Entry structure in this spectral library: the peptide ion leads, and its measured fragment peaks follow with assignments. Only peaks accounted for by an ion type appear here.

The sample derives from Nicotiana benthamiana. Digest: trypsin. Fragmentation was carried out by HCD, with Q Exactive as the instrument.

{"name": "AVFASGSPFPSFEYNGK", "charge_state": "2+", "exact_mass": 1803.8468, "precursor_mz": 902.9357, "msms": [[171.113, 24, "b2"], [318.181, 50, "b3"], [389.217, 10, "b4"], [481.237, 18, "y4"], [610.283, 14, "y5"], [757.355, 9, "y6"], [924.416, 13, "y8-NH3"], [941.441, 92, "y8"], [1088.507, 12, "y9"], [1185.559, 100, "y10"], [1272.577, 16, "y11"], [1329.605, 23, "y12"], [1416.638, 15, "y13"], [1417.635, 19, "y13 13C"]]}
ID confidence: 90%